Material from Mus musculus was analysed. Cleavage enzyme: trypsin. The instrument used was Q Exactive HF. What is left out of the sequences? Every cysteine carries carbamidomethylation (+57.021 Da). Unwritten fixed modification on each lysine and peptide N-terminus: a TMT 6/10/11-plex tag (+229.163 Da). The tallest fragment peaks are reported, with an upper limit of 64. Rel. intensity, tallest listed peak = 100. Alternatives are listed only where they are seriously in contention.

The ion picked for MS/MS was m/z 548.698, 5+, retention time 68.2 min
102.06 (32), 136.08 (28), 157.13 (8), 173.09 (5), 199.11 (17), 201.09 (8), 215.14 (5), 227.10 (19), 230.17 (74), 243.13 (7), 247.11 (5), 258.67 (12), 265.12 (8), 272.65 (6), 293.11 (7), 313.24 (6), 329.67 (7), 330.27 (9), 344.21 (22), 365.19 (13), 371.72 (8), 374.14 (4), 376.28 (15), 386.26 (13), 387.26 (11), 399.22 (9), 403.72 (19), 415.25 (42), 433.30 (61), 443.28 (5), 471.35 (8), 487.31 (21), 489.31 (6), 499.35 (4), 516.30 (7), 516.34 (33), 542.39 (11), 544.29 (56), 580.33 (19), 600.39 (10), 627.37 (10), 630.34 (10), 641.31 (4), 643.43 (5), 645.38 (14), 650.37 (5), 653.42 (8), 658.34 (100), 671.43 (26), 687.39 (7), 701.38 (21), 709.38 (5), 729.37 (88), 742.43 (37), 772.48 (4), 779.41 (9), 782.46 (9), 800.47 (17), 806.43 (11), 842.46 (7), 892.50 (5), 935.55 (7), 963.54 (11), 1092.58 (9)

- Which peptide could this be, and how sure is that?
  NAENAIEALKEYEPEM[+15.9949]GK (very high, 99%)

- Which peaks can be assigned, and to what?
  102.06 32 imm. E
136.08 28 imm. Y
157.13 8 n/a
173.09 5 int(AE-CO)
199.11 17 int(EP-CO)
201.09 8 int(AE)
215.14 5 int(IE-CO)
227.10 19 int(EP)
230.17 74 whole tag
243.13 7 int(IE)
247.11 5 n/a
258.67 12 n/a
265.12 8 int(EY-CO)
272.65 6 n/a
293.11 7 int(EY)
313.24 6 n/a
329.67 7 n/a
330.27 9 n/a
344.21 22 b1
365.19 13 n/a
371.72 8 y5-CH4SO++
374.14 4 int(PEM[+15.9949])
376.28 15 y1
386.26 13 n/a
387.26 11 a2
399.22 9 n/a
403.72 19 y5++
415.25 42 b2
433.30 61 y2
443.28 5 n/a
471.35 8 int(LK)
487.31 21 int(KE)
489.31 6 n/a
499.35 4 n/a
516.30 7 a3
516.34 33 y3-CH4SO
542.39 11 int(ALK)
544.29 56 b3
580.33 19 y3
600.39 10 int(LKE)
627.37 10 n/a
630.34 10 a4
641.31 4 b4-NH3
643.43 5 n/a
645.38 14 y4-CH4SO
650.37 5 int(KEY)
653.42 8 n/a
658.34 100 b4
671.43 26 int(EALK)
687.39 7 n/a
701.38 21 a5
709.38 5 y4
729.37 88 b5
742.43 37 y5-CH4SO
772.48 4 n/a
779.41 9 int(KEYE)
782.46 9 n/a
800.47 17 n/a
806.43 11 y5
842.46 7 b6
892.50 5 n/a
935.55 7 n/a
963.54 11 n/a
1092.58 9 n/a

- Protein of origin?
  Sarcoplasmic/endoplasmic reticulum calcium ATPase 1 (Atp2a1, Q8R429), residues 111 to 128 (shared; other genes: 1).